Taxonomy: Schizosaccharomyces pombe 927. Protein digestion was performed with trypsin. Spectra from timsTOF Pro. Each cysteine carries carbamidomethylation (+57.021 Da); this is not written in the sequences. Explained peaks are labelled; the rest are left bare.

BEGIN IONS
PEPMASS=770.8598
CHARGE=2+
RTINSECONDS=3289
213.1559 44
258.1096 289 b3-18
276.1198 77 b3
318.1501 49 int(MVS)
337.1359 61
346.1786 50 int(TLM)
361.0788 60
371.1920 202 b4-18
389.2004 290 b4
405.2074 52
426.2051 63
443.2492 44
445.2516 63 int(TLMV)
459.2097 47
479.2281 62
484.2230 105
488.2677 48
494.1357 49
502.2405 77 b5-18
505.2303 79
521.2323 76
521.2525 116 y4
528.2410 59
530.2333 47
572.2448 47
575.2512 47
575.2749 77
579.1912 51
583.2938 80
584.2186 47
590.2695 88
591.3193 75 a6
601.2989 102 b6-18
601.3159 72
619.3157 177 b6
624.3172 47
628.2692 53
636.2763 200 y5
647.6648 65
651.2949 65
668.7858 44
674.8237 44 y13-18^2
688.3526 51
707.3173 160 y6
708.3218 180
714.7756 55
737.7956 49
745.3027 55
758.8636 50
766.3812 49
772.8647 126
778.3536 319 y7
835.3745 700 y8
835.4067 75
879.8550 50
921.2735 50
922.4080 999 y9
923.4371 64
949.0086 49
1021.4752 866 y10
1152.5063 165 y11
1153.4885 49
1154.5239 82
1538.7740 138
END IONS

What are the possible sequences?
SSTLMVSGAADNTMR
How sure: near certain
Alternatives: none found

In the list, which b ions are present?
b3, b4 and b6.

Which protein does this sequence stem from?
Eukaryotic translation initiation factor 3 subunit I (sum1, P79083), residues 63 to 77.

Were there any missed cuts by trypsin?
None.

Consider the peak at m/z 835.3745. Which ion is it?
The peak at m/z 835.3745 is the ion y8, which here means the last 8 residues (GAADNTMR), charge 1+.